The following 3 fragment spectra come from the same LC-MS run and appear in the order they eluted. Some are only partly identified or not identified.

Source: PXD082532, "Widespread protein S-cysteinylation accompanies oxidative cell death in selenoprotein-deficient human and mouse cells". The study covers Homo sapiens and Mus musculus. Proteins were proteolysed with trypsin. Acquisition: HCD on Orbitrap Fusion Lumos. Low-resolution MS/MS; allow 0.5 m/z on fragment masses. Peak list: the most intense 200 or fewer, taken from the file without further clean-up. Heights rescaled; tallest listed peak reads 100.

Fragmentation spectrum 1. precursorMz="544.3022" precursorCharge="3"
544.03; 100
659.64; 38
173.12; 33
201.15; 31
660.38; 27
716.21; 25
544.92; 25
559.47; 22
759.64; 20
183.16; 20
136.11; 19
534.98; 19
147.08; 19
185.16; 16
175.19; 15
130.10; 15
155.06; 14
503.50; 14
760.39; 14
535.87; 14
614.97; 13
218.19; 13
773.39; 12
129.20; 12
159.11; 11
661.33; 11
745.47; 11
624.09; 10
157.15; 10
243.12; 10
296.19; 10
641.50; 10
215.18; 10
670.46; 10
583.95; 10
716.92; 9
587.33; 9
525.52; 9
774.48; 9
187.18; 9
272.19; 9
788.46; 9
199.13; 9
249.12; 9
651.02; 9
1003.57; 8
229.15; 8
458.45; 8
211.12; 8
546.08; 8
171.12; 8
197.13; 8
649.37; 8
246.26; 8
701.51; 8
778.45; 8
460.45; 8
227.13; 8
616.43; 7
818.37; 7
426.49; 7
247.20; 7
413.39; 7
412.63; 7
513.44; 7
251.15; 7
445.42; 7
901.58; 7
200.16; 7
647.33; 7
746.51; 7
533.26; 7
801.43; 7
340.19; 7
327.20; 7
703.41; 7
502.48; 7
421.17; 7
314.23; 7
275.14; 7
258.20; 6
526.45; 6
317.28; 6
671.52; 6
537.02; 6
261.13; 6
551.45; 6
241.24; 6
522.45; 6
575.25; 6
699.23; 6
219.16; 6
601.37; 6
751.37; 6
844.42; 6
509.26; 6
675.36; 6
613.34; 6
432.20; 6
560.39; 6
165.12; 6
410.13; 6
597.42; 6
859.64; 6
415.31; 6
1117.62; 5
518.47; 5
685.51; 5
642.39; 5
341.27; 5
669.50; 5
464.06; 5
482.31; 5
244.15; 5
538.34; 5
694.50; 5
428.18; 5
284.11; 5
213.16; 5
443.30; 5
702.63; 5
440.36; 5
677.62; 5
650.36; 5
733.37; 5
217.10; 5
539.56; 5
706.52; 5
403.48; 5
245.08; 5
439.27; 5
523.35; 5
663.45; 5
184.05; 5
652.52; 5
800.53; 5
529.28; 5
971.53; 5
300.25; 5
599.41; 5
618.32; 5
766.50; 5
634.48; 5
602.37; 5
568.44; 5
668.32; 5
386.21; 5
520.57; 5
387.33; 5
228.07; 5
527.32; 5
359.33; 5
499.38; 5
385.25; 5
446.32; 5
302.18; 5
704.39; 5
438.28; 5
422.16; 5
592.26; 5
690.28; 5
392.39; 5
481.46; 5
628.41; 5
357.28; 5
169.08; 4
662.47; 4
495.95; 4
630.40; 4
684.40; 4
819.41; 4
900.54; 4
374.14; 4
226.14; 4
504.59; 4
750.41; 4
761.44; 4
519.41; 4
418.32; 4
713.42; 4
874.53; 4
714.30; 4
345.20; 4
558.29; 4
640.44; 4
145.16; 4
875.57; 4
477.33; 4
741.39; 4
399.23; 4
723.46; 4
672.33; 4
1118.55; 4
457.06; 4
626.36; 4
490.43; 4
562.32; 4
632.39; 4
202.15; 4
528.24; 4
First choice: (ac)-ASLAETDKITLEVAK (85%); anything else (15%)
Modified residues: acetylation on the N-terminus
Elemental formula: C71H123N17O26
Matched intensity: 19%
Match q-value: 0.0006
Peak annotations: 147.08 y1 | 173.12 a2 | 201.15 b2 | 218.19 y2 | 314.23 b3 | 317.28 y3 | 385.25 b4 | 559.47 y5 or y10++ | 624.09 y11++ | 659.64 y12++ | 660.38 y6 | 661.33 y6 13C | 716.21 y13++ | 759.64 y14++ | 773.39 y7 | 901.58 y8 | 971.53 b9 | 1117.62 y10 | 1118.55 y10 13C

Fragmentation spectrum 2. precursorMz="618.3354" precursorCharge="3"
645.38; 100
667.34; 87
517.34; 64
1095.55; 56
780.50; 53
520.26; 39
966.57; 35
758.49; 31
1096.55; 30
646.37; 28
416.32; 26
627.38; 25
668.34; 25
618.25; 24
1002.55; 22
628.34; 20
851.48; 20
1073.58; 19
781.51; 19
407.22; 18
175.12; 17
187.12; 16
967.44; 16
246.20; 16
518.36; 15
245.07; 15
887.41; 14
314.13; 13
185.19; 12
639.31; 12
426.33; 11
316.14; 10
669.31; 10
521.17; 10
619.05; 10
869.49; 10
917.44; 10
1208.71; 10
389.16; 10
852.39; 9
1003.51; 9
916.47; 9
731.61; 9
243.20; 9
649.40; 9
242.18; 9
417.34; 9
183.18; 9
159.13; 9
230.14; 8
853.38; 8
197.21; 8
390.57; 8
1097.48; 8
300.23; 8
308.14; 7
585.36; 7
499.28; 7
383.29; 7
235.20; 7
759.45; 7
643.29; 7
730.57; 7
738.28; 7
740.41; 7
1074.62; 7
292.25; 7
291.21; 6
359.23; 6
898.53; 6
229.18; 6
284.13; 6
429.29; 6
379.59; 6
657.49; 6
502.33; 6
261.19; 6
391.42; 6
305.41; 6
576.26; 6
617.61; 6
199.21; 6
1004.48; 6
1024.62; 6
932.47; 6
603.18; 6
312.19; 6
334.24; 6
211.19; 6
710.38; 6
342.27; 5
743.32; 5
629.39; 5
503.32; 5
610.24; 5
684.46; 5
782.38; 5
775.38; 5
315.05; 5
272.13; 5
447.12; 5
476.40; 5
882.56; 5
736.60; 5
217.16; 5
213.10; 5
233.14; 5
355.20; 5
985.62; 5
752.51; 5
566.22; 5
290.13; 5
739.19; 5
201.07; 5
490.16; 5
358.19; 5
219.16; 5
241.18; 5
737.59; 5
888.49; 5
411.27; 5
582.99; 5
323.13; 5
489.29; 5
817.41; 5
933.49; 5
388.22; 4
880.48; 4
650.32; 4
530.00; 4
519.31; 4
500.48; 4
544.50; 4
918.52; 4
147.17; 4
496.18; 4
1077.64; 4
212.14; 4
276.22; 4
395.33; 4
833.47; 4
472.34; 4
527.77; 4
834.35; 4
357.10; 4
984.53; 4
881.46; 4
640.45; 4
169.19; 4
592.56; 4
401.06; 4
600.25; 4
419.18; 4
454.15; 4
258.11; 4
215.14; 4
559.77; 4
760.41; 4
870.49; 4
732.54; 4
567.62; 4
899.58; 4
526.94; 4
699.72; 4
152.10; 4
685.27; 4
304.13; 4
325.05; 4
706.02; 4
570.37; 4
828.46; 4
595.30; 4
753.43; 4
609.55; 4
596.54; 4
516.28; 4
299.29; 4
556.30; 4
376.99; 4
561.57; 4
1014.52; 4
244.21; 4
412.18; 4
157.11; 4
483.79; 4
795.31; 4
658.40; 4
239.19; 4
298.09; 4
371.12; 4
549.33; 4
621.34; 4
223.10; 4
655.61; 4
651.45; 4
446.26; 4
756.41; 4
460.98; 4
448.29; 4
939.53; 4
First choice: (ac)-HQVLFIADEIQTGLAR (70%); anything else (30%)
Peak annotations: 175.12 y1 | 246.20 y2 | 308.14 b2 | 359.23 y3 | 389.16 b3-H2O | 407.22 b3 | 416.32 y4 | 417.34 y4 13C | 426.33 b7++ | 517.34 y5 | 518.36 y5 13C | 520.26 b4 | 521.17 b4 13C | 627.38 y6-H2O | 645.38 y6 | 646.37 y6 13C | 649.40 b5-H2O | 667.34 b5 or y12++ | 758.49 y7 | 759.45 y7 13C | 780.50 b6 | 781.51 b6 13C | 851.48 b7 | 852.39 b7 13C | 869.49 y8-H2O | 887.41 y8 | 888.49 y8 13C | 966.57 b8 | 967.44 b8 13C | 1002.55 y9 | 1003.51 y9 13C | 1073.58 y10 | 1074.62 y10 13C | 1095.55 b9 | 1096.55 b9 13C | 1208.71 b10

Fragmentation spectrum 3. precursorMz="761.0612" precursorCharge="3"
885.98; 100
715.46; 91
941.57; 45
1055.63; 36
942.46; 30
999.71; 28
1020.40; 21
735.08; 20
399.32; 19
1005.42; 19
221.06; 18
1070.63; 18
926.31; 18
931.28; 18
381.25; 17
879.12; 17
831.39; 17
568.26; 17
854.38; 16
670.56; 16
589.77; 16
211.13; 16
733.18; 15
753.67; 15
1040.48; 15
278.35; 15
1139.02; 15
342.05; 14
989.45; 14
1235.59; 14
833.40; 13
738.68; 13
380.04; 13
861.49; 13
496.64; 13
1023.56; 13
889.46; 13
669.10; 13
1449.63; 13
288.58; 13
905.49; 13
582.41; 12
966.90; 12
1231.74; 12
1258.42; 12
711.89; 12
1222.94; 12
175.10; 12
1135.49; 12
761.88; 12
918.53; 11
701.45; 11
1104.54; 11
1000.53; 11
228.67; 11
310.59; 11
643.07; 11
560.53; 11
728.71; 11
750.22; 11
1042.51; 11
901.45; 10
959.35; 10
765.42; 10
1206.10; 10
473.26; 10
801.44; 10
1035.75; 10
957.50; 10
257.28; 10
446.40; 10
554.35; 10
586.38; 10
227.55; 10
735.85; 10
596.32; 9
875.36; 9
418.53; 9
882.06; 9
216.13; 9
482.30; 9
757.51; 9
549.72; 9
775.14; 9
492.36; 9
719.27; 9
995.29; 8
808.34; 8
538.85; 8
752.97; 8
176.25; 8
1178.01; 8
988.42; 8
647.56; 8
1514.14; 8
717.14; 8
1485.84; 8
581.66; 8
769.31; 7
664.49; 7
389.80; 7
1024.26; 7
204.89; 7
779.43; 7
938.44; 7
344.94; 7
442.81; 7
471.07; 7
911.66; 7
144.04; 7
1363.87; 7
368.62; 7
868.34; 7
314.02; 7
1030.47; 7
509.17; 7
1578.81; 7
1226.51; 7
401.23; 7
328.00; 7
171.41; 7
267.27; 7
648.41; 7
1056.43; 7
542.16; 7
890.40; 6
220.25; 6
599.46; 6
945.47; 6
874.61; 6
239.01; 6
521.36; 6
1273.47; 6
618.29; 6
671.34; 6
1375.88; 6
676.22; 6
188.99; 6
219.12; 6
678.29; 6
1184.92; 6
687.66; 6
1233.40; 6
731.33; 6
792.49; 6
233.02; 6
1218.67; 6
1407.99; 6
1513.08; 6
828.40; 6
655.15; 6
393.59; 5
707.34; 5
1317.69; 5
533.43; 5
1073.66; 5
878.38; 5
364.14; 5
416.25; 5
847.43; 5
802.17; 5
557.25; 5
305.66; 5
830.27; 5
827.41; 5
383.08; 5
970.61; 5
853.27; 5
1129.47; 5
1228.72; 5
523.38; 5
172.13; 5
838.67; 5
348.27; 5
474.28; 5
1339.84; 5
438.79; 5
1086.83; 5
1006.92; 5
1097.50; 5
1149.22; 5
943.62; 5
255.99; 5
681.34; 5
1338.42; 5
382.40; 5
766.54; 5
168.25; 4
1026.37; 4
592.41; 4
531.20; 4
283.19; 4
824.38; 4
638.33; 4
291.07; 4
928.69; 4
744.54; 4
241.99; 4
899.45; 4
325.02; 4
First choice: (ac)-ELGGLGMLSM(ox)GHVLIPQSDLR (70%); (ac)-ELGGLGM(ox)LSMGHVLIPQSDLR (15%)
Positional isomers that this scan does not fully resolve.
Peak annotations, assuming the first: 172.13 b1 | 175.10 y1 | 257.28 a2 | 381.25 b4-H2O | 382.40 b4-H2O 13C | 399.32 b4 | 473.26 y4-NH3 | 589.77 y10++ | 715.46 y6 | 735.08 y13++ | 775.14 b15-H2O++ | 941.57 y8 | 942.46 y8 13C | 1040.48 y9 | 1055.63 y20++ | 1104.54 b11